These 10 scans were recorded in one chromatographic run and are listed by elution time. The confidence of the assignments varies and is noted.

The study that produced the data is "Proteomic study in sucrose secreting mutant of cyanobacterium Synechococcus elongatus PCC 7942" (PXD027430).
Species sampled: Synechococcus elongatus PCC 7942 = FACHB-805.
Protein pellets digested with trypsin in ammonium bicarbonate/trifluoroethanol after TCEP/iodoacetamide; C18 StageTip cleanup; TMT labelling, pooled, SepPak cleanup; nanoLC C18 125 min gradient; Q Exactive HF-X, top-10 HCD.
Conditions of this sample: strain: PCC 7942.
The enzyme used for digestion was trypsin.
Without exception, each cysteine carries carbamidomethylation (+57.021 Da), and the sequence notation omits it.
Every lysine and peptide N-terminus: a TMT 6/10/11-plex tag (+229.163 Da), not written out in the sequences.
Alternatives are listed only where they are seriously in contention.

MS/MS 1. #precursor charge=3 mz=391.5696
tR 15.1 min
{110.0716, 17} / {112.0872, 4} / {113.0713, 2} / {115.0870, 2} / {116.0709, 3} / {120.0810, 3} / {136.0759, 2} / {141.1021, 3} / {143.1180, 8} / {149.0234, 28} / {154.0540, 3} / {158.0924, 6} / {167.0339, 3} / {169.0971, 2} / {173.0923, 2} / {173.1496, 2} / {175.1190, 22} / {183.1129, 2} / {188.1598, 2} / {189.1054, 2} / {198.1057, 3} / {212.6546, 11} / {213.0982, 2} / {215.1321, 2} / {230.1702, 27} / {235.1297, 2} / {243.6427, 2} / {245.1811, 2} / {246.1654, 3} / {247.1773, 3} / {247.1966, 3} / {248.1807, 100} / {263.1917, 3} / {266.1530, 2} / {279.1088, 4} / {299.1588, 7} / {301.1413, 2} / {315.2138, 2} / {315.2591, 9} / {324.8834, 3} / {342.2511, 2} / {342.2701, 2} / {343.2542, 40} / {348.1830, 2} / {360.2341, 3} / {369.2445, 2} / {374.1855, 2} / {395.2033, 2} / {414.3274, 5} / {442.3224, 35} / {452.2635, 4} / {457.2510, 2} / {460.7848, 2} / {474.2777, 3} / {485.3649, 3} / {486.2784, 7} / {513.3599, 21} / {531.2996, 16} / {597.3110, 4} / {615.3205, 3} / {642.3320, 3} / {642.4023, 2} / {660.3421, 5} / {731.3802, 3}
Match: no confident match

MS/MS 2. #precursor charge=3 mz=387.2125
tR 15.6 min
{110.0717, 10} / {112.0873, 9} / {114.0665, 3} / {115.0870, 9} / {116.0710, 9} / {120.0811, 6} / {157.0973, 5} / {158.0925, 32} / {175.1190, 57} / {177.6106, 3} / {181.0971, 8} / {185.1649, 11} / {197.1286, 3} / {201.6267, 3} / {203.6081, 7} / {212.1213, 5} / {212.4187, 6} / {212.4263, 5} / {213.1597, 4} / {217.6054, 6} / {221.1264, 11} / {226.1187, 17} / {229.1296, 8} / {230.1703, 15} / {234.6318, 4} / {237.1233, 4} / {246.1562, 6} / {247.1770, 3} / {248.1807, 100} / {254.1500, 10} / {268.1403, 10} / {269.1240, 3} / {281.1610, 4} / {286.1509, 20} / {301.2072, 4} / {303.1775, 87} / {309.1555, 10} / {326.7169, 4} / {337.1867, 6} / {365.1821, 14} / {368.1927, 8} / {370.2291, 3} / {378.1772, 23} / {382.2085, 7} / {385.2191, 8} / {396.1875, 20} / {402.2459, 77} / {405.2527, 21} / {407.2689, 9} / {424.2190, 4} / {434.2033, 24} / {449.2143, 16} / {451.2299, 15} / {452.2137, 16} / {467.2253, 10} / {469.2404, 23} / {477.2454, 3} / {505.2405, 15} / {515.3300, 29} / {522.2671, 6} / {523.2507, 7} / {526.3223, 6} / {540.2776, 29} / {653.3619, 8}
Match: unknown

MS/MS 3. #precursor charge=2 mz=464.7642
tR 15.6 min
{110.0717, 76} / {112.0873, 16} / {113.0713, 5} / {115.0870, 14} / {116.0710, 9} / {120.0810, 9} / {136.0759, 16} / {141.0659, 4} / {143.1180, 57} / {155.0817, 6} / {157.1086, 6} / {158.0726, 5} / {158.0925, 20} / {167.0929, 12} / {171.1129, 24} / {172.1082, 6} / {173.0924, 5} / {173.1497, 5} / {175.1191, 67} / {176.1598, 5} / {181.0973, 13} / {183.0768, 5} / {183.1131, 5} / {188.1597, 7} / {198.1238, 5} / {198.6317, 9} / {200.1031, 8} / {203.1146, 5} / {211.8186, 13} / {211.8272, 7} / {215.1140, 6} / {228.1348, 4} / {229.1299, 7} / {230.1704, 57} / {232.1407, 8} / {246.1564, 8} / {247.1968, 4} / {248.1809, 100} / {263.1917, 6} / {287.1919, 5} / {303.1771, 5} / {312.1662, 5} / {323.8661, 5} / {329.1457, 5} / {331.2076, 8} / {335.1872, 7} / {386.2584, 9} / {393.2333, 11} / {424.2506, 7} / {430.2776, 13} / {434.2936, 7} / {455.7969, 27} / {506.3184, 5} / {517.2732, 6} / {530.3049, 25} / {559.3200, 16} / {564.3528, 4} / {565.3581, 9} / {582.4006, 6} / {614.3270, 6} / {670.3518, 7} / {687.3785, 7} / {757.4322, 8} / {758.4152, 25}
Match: none found

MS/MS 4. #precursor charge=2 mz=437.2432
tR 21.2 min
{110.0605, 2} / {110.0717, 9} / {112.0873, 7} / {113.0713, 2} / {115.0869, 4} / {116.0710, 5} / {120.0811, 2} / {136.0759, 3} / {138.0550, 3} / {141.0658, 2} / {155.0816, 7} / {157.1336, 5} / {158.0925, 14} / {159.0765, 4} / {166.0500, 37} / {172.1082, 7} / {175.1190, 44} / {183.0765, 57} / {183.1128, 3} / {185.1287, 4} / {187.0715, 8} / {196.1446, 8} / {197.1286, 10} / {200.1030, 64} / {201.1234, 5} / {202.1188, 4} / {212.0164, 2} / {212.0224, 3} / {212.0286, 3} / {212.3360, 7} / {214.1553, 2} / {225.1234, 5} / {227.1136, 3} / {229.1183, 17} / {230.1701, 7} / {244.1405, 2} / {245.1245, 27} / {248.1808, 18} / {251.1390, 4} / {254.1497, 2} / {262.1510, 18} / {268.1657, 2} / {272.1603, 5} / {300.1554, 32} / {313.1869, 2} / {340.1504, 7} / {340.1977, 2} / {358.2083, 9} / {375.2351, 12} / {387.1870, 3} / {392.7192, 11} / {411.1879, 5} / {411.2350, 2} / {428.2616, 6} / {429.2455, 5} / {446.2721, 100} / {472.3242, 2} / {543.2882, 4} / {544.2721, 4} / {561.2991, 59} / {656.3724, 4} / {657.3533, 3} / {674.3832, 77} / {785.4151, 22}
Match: no reliable match

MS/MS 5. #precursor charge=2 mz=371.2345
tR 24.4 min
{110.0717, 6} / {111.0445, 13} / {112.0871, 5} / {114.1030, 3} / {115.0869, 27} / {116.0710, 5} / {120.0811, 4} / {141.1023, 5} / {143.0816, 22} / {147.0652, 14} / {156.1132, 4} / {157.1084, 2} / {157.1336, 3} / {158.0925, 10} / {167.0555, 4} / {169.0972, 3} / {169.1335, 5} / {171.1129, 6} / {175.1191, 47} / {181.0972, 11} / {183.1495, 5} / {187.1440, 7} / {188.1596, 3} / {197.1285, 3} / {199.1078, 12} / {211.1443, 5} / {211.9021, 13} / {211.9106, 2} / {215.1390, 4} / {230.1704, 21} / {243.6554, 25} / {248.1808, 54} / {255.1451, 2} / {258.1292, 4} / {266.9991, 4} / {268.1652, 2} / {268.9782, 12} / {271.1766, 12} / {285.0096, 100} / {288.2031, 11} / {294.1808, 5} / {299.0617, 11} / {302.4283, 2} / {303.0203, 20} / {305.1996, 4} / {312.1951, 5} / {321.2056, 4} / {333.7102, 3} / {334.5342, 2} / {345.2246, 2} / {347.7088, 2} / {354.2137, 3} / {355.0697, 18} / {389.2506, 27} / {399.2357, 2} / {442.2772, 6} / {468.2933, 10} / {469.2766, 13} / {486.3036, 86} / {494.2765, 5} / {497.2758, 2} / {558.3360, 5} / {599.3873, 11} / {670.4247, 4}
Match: no confident match

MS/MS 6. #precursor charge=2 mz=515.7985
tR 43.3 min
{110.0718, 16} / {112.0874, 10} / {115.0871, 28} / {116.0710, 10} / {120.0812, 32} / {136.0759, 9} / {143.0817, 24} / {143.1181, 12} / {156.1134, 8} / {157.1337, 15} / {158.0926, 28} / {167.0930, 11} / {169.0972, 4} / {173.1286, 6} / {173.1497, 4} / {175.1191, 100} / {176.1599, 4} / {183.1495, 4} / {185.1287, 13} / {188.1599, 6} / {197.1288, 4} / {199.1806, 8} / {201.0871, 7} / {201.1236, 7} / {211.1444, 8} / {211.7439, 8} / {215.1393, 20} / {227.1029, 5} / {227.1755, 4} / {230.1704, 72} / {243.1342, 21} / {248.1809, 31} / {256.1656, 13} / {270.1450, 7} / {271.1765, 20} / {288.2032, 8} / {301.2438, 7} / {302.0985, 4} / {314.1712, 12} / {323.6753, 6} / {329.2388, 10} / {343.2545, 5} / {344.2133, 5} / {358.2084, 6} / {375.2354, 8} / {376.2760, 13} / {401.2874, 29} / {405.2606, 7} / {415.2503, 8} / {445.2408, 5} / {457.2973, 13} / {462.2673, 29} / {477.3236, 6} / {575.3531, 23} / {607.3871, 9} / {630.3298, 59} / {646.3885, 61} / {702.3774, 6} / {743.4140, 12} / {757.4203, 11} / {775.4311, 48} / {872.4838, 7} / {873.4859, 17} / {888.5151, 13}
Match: none found

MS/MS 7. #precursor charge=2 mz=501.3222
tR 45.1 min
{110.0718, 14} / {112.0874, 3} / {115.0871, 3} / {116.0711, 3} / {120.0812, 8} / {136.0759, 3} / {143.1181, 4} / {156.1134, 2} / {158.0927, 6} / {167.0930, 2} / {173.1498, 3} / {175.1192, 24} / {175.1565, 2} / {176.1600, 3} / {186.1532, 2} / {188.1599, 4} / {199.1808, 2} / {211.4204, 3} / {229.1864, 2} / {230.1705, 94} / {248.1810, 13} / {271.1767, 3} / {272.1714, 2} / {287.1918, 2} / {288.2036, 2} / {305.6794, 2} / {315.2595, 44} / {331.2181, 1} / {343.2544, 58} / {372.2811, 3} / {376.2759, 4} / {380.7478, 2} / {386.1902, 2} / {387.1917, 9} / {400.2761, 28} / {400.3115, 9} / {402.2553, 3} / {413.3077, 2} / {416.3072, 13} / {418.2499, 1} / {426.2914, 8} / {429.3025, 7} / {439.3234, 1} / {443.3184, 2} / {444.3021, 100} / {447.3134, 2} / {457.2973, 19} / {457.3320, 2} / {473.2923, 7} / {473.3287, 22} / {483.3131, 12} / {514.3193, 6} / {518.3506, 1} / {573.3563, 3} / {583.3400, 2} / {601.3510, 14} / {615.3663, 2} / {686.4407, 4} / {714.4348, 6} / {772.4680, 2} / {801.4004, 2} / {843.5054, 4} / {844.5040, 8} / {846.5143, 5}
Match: GLNSLLR, probability 0.85
Modifications: only the fixed ones; Bond coverage: 6 of 6
Annotated peaks: y1 = 175.1192, y2 = 288.2036, b1 = 287.1918, b2 = 400.2761, b3 = 514.3193, b4 = 601.3510, b5 = 714.4348, y1-NH3 = 158.0927, y2-NH3 = 271.1767, b4-H2O = 583.3400, a2 = 372.2811, a4 = 573.3563, a5 = 686.4407, immonium R-NH3 = 112.0874, tag ion = 230.1705

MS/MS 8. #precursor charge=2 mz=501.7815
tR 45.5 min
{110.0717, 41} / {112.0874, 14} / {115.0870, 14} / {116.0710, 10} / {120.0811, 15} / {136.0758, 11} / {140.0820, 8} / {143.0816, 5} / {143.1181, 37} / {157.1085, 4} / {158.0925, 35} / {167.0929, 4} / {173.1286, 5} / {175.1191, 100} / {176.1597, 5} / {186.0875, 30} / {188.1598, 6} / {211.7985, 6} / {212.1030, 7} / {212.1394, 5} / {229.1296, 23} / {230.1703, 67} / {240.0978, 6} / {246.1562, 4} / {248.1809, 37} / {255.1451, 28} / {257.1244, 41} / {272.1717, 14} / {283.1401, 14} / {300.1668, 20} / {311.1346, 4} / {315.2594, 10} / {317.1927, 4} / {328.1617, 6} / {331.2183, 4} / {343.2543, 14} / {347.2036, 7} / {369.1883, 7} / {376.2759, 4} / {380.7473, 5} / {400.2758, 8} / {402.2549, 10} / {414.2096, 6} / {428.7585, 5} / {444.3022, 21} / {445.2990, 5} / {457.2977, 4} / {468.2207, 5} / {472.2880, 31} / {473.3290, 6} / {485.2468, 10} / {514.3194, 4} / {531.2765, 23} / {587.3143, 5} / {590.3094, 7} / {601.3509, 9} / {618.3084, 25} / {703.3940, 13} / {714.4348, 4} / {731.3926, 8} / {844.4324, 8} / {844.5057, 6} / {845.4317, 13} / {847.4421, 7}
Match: unknown

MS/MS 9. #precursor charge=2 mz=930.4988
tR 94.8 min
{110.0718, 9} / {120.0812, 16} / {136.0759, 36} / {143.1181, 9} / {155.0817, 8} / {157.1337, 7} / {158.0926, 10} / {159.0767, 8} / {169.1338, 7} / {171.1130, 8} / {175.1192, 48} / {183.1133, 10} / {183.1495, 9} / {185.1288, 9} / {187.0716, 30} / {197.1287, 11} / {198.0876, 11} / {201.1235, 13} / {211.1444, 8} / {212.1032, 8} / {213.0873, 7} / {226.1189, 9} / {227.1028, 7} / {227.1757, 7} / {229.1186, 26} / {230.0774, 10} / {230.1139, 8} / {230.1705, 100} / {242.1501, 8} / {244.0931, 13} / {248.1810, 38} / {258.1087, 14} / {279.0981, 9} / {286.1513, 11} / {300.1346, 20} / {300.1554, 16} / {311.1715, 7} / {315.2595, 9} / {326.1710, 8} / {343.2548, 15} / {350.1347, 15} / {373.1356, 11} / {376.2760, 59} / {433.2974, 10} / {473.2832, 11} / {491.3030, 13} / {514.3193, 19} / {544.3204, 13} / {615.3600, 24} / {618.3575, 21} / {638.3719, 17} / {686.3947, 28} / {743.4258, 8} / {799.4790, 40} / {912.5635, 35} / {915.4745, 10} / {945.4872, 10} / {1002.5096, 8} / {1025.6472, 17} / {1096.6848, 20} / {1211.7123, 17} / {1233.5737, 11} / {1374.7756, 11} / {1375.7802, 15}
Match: IRQAAEEMGLDLER, probability 0.30
Annotated peaks: y1 = 175.1192, y11 = 1233.5737, b1 = 343.2548, y1-NH3 = 158.0926, y2-H2O = 286.1513, a1 = 315.2595, tag ion = 230.1705

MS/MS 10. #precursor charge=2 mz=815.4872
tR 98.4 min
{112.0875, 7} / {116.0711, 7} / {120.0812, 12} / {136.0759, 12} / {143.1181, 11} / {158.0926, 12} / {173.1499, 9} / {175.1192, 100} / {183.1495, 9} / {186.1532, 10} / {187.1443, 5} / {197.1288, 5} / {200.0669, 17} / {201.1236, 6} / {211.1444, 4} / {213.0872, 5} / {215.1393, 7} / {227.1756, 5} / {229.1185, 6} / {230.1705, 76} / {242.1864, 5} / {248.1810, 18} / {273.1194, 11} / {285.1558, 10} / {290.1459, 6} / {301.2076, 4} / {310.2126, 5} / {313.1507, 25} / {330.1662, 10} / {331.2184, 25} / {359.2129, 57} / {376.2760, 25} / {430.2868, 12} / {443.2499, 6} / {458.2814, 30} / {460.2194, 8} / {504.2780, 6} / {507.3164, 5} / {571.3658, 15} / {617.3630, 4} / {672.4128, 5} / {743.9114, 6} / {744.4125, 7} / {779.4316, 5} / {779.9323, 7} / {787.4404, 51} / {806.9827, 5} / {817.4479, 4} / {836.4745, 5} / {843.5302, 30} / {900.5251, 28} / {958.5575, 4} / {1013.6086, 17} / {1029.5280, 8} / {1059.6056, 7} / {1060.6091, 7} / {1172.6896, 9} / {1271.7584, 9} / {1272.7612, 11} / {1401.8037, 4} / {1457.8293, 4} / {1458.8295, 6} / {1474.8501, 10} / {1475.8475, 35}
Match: no peptide assigned